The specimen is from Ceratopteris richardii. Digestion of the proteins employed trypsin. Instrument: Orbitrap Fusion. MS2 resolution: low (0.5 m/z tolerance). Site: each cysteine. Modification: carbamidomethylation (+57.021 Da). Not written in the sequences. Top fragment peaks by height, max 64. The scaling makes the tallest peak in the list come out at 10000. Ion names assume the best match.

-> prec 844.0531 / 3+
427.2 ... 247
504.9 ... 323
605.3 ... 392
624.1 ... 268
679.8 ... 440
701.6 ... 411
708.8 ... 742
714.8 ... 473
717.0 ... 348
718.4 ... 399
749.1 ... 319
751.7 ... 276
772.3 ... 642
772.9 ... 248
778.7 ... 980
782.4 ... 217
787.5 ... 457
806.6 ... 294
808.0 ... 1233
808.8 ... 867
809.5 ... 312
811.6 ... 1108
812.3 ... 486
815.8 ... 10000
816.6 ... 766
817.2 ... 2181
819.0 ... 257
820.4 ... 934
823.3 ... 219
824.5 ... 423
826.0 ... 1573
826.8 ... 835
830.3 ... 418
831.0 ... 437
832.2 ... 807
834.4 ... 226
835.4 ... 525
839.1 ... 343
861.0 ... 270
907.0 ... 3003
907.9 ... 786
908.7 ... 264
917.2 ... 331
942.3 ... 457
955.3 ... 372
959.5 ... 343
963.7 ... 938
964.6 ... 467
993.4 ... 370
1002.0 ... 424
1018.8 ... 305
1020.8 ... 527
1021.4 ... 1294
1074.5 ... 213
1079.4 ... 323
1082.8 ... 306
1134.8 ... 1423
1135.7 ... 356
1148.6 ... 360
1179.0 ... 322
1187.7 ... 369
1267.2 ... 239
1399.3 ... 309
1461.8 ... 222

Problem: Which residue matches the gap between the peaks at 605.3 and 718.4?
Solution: gap=113.1; residue=leucine or isoleucine (L/I); residue mass=113.1

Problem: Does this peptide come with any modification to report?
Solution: Negative.

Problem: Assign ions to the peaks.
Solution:
- y18²⁺, 907.0
- y19²⁺, 963.7
- y20²⁺, 1021.4
- y22²⁺, 1134.8
- b5, 605.3
- b6, 718.4
- b7, 815.8
- b16²⁺, 834.4
- y15-H2O²⁺ or y15-NH3²⁺, 778.7

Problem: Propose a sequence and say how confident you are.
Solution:
  VYNIDLPAAANEDSGHSDGVSNER, probability 99%

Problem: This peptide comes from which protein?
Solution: Aminopeptidase (KP509_09G084800, A0A8T2U8N0), residues 543 to 566.

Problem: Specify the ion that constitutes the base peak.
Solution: The peak at m/z 815.8 is the ion b7, which here means the first 7 residues (VYNIDLP), charge 1+.